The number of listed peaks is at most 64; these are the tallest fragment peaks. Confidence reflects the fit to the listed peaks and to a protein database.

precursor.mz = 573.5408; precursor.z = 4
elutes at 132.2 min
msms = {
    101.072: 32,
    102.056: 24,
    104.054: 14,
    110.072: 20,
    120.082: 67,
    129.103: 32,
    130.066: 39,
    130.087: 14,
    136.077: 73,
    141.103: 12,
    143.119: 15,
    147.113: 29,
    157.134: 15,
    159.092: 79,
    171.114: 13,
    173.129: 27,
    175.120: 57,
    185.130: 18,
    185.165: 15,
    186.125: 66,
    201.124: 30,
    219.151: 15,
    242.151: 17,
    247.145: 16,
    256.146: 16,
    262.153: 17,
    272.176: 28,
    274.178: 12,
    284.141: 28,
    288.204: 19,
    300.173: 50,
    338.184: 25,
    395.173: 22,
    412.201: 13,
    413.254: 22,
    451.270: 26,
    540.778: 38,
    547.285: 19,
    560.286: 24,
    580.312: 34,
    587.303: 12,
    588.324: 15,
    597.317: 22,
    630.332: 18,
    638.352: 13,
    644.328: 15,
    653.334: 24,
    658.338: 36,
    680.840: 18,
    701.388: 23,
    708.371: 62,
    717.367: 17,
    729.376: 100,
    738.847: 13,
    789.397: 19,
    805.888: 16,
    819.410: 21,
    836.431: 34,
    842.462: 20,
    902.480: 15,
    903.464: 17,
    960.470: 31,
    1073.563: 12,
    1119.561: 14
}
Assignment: IREGMAALQSDPWQQELYR 99%
PTMs: none | Molecular formula: C100H155N29O31S | Bonds covered: 11 of 18 | From protein: Very long-chain specific acyl-CoA dehydrogenase, mitochondrial (ACADVL, P49748) | Organism: Homo sapiens
Labelled peaks: {"729.376": "b7", "159.092": "imm. W", "136.077": "imm. Y", "708.371": "y5", "175.120": "y1", "658.338": "b6", "836.431": "y6", "580.312": "y4", "101.072": "imm. Q", "451.270": "y3", "338.184": "y2", "560.286": "y8^2+", "102.056": "imm. E", "819.410": "y6-NH3", "842.462": "b8", "104.054": "imm. M", "1119.561": "y8", "412.201": "int(PWQ)", "587.303": "b5"}

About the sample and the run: The sample was obtained from Homo sapiens. Conditions of this sample: method: Q Exactive, LC-MS/MS. Protease used: trypsin. Ion dissociation was performed by HCD.